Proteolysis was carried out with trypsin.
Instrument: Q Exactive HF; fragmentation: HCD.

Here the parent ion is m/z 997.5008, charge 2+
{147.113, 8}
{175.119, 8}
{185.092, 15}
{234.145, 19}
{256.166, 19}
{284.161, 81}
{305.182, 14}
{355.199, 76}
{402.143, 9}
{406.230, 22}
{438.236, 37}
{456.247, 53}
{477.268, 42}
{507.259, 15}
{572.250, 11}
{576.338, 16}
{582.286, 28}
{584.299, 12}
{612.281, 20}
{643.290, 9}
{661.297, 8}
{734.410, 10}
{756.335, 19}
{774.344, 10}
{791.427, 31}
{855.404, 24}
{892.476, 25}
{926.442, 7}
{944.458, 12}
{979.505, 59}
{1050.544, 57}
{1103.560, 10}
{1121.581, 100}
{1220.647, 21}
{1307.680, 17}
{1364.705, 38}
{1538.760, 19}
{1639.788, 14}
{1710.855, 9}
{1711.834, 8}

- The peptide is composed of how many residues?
  Residue count: 22.

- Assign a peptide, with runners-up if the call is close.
  * (+42.01)-AAVATC(+71.04)GSVAASTGSAVATASK [0.99]

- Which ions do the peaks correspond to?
  y1 +K 147.113, y2 +S 234.145, y3 +A 305.182, y4 +T 406.230, y5 +A 477.268, y6 +V 576.338, y8 +SA 734.410, y9 +G 791.427, y10 +T 892.476, y11 +S 979.505, y12 +A 1050.544, y13 +A 1121.581, y14 +V 1220.647, y15 +S 1307.680, y16 +G 1364.705, y17 +C(+71.04) 1538.760, y18 +T 1639.788, y19 +A 1710.855, b2 +(+42.01)-AA 185.092, b3 +V 284.161, b4 +A 355.199, b5 +T 456.247, b8 +C(+71.04)GS 774.344, b10 +VA 944.458, y13-H2O 1103.560, b5-H2O 438.236, b6-H2O 612.281, b8-H2O 756.335, b9-H2O 855.404, b10-H2O 926.442, a3 256.166

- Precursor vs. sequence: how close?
  Taking 997.4966 as the calculated m/z, the error equals +4.2 ppm.

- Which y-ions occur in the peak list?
  y1, y2, y3, y4, y5, y6, y8, y9, y10, y11, y12, y13, y14, y15, y16, y17, y18 and y19.

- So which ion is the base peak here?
  Assignment for m/z 1121.581: y13, i.e. the last 13 residues (AASTGSAVATASK), charge 1+.

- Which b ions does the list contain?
  b2, b3, b4, b5, b8 and b10.